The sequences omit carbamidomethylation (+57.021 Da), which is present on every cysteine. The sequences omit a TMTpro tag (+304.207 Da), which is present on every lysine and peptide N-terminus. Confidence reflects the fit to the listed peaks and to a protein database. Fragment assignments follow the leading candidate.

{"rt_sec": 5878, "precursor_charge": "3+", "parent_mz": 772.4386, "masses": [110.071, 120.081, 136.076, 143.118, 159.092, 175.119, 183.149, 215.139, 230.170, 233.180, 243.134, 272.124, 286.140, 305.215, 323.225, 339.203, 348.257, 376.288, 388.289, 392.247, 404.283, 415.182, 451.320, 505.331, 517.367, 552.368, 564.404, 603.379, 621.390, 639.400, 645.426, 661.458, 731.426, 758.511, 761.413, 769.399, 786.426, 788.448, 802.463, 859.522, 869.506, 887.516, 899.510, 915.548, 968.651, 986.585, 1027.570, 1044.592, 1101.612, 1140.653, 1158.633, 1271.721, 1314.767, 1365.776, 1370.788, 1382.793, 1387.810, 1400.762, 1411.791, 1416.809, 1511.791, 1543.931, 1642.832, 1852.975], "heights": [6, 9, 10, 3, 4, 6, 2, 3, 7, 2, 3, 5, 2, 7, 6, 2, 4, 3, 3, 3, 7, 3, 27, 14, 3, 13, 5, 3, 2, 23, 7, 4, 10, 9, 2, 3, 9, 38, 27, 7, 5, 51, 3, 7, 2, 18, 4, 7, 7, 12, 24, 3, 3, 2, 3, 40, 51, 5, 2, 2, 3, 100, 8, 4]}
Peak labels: 451.32 y1; 552.37 y2; 639.40 y3; 802.46 y4; 915.55 y5; 1044.59 y6; 392.25 b1; 505.33 b2; 731.43 b4; 788.45 b5; 887.52 b6; 986.59 b7; 1101.61 b8; 1158.63 b9; 1271.72 b10; 1400.76 b11; 621.39 y3-H2O; 1027.57 y6-NH3; 1140.65 y7-NH3; 869.51 b6-H2O; 859.52 a6; 215.14 IE-CO internal; 243.13 IE internal; 272.12 VDG internal; 286.14 EGV internal; 415.18 DGIE internal; 136.08 imm(Y); 305.22 cleaved tag
Putative IDs:
* SLPEGVVDGIEIYSTK, 99%
PTMs: only the fixed ones | Molecular formula: C92[13C]14H173N19[15N]4O33 | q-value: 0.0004 | Source protein: Inter-alpha-trypsin inhibitor heavy chain H3 (Itih3, Q63416) | Protein's organism: Rattus norvegicus | Observed mass: 2314.294 Da

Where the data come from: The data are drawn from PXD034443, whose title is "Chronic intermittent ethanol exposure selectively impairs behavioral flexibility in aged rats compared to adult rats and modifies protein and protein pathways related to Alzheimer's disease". The sample analysed here came from Rattus norvegicus. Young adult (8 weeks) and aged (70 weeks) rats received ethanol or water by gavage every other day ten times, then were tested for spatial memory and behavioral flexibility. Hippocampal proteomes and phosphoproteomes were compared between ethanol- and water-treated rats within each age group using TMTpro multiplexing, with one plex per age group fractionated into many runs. The sample: material: hippocampus; time: young adult (8 weeks old at start); tmt mix: ethanol gavage and water gavage rats; fraction: 1. Digested with trypsin. Spectrometer: Q Exactive HF.